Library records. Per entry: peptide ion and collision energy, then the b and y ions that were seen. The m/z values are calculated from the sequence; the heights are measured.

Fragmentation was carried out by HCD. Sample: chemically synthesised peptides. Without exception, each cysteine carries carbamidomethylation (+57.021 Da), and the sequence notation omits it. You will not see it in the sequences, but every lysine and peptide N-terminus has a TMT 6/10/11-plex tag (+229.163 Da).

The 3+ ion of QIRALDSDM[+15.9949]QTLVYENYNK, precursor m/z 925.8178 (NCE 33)
376.276 33 y1
463.785 50 b6^2+
490.319 50 y2
564.814 100 b8^2+
653.382 33 y3
702.361 17 b10^2+
752.885 50 b11^2+
767.425 50 y4
809.427 67 b12^2+
858.961 50 b13^2+
896.468 50 y5
1059.531 83 y6
1158.599 33 y7

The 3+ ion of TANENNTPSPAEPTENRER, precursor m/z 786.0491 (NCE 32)
175.119 25 y1
287.656 50 y4^2+
451.228 100 y7^2+
599.794 50 y10^2+
645.341 25 b4
691.837 50 y12^2+
873.426 25 b6
974.474 50 b7
1101.528 25 y9

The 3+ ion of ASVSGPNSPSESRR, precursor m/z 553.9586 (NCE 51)
175.119 66 y1
209.630 5 y3^2+
301.207 35 b1
331.220 2 y2
366.193 8 y6^2+
388.239 100 b2
409.709 3 y7^2+
418.252 3 y3
487.308 44 b3
515.257 3 y9^2+
574.340 48 b4
631.361 68 b5
634.327 2 y5
731.379 2 y6
842.457 3 b7

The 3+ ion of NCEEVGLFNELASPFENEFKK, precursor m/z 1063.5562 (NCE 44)
344.213 19 b1
376.276 20 y1
440.805 2 y3^2+
504.244 17 b2
505.326 2 y4^2+
562.347 2 y5^2+
626.869 1 y6^2+
633.286 37 b3
733.534 10 y2
748.929 3 y8^2+
762.329 85 b4
792.445 1 y9^2+
861.397 31 b5
880.602 8 y3
918.419 100 b6
1009.645 4 y4
1031.503 40 b7
1123.688 4 y5
1178.571 9 b8
1252.730 2 y6
1292.614 6 b9
1399.799 1 y7
1421.657 5 b10
1496.851 5 y8
1583.883 1 y9

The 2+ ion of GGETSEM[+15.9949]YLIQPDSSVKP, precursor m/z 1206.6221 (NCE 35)
287.192 8 b1
344.213 5 b2
473.256 33 b3
473.328 97 y2
572.397 15 y3
574.303 19 b4
659.429 14 y4
661.335 19 b5
746.461 69 y5
790.378 63 b6
861.488 11 y6
937.413 20 b7
958.541 100 y7
1086.599 32 y8
1100.477 24 b8
1149.090 17 b17^2+
1199.683 19 y9
1213.561 28 b9
1312.767 9 y10
1326.645 22 b10
1454.703 15 b11
1475.831 7 y11

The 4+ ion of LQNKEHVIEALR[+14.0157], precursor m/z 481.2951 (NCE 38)
189.135 14 y1
302.219 2 y2
343.254 7 b1
373.256 13 y3
403.577 26 b6^3+
426.259 2 y7^2+
436.599 3 b7^3+
471.313 12 b2
471.810 29 b4^2+
502.298 31 y4
517.308 1 b9^3+
527.309 1 y11^3+
536.332 100 b5^2+
585.356 3 b3
604.861 29 b6^2+
615.382 48 y5
654.395 2 b7^2+
714.451 14 y6
851.510 2 y7

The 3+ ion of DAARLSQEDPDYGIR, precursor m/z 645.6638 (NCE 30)
175.119 11 y1
322.190 4 b4^2+
345.197 4 b1
360.687 2 y6^2+
416.234 1 b2
486.277 2 b7^2+
487.271 2 b3
508.288 46 y4
550.799 6 b8^2+
608.312 100 b9^2+
714.352 44 b11^2+
720.367 30 y6
795.883 4 b12^2+
824.394 7 b13^2+
835.394 2 y7
880.936 2 b14^2+
964.437 1 y8

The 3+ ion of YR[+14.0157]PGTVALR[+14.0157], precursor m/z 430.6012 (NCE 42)
189.135 100 y1
282.179 8 b2^2+
302.219 8 y2
359.216 4 b4^2+
364.227 4 y7^2+
373.256 32 y3
393.234 26 b1
409.740 11 b5^2+
459.274 13 b6^2+
472.324 18 y4
494.793 6 b7^2+
573.372 10 y5
630.393 21 y6
717.424 2 b4
727.446 29 y7
917.541 6 b6